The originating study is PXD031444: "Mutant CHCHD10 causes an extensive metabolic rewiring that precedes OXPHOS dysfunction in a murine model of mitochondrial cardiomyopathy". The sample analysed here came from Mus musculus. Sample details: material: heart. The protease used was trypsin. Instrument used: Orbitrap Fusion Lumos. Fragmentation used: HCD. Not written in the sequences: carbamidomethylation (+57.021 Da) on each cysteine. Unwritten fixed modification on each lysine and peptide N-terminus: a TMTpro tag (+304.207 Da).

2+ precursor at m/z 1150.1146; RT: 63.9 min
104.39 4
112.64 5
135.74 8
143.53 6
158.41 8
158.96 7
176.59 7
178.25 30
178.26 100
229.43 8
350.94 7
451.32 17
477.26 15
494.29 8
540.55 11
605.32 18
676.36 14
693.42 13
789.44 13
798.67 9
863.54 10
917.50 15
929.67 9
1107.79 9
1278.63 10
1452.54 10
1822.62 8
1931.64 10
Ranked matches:
* GDGAALQEMTSQINQK | 0.99
Matched intensity: 29%
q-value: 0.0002
Source protein: Pre-rRNA-processing protein TSR2 homolog (Tsr2, Q8C8T8)
Species: Mus musculus
Observed mass: 2298.215 Da
Fragment assignments: {"451.32": "y1", "477.26": "b2", "605.32": "b4", "676.36": "b5", "693.42": "y3", "789.44": "b6", "917.50": "b7", "1278.63": "b10"}